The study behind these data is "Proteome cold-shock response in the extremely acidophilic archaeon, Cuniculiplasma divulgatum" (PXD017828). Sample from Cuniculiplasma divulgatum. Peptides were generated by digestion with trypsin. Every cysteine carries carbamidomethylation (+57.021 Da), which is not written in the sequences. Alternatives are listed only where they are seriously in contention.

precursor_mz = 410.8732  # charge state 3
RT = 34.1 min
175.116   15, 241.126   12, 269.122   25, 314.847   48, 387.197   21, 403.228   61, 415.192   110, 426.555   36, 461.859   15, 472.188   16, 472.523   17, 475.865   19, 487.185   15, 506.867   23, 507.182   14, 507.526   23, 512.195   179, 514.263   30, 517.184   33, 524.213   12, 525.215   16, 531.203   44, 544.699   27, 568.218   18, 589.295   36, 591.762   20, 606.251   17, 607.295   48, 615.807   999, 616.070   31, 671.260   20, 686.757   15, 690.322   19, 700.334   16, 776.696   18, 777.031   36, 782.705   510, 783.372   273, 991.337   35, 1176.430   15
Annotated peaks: 175.12: y1, 269.12: b2-NH3, 387.20: a3, 403.23: y3, 415.19: b3, 514.26: b4, 589.30: y5, 615.81: prec^2, 700.33: y6-NH3
Leading candidate: REEVQGEVER
How sure: 90%
Modifications: none
Formula: C49H83N17O20
Error: -1.8 ppm
Explained intensity: 45%
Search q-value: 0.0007
Organism: Cuniculiplasma divulgatum
Measured neutral mass: 1229.598 Da